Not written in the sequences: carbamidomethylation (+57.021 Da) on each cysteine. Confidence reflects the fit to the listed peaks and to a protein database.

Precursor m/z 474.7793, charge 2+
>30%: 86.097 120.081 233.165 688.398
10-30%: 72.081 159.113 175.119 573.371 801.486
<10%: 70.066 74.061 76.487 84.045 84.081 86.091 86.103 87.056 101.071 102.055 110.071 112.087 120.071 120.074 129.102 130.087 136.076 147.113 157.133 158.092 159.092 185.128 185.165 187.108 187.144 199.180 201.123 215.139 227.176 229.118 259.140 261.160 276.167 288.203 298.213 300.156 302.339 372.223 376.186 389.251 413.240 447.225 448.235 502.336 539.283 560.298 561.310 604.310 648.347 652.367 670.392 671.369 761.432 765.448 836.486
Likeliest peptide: FLDALLTR (0.99)
Modifications: none; Elemental formula: C44H73N11O12; Precursor error: +0.0 ppm; Cleavages seen: 7 of 7; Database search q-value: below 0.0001; Measured neutral mass: 947.544 Da
Annotation: immonium T at 74.061 | immonium L/I at 86.097 | immonium R-NH3 at 112.087 | immonium F at 120.081 | AL-CO internal at 157.133 | y1-NH3 at 158.092 | y1 at 175.119 | AL internal at 185.128 | LT-CO internal at 187.144 | LL-CO internal at 199.180 | LD-CO internal at 201.123 | LT internal at 215.139 | LL internal at 227.176 | LD internal at 229.118 | a2 at 233.165 | y2-NH3 at 259.140 | b2 at 261.160 | y2 at 276.167 | ALL internal at 298.213 | LDA internal at 300.156 | y3-NH3 at 372.223 | b3 at 376.186 | y3 at 389.251 | LDAL internal at 413.240 | b4 at 447.225 | y4 at 502.336 | y5 at 573.371 | y6-H2O at 670.392 | y6-NH3 at 671.369 | y6 at 688.398 | y7 at 801.486

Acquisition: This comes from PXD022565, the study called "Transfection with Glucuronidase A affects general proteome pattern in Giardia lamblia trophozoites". Organism(s): Giardia duodenalis assemblage B. The sample: strain: WBC6; material: trophozoites; genotype: wild type (untransfected); medium: modified TYI-S-33. Digestion was done with trypsin. Acquisition: HCD on Q Exactive HF.